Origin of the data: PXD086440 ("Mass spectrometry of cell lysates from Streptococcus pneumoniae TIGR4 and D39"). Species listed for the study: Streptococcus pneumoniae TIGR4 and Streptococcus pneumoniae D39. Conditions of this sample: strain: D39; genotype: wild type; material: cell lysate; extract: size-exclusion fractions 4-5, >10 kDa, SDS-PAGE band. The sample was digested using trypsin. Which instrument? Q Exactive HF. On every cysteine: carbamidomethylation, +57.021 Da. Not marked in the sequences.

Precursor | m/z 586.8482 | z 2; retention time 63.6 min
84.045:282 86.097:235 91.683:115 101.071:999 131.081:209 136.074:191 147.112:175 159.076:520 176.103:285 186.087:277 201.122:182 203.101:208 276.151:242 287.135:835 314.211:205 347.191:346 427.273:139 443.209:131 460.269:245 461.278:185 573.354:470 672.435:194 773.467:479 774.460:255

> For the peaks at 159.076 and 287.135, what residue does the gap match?
The gap amounts to 128.059; the matching residue is glutamine (Q) at residue mass 128.059.

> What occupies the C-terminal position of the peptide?
Lysine [K].

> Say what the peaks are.
147.112 -> y1, 276.151 -> y2, 347.191 -> y3, 460.269 -> y4, 573.354 -> y5, 672.435 -> y6, 773.467 -> y7, 159.076 -> b2, 287.135 -> b3, 131.081 -> a2, 186.087 -> int(GQ), 201.122 -> int(TV), 84.045 -> imm(E-H2O), 86.097 -> imm(L/I), 101.071 -> imm(Q)

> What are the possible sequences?
TGQITVLLAEK, probability 99%

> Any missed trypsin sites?
Zero.

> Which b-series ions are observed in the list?
b2 and b3.

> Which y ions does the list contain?
y1, y2, y3, y4, y5, y6 and y7.

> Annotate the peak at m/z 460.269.
At m/z 460.269 the ion is y4, which denotes the last 4 residues (LAEK), charge 1+.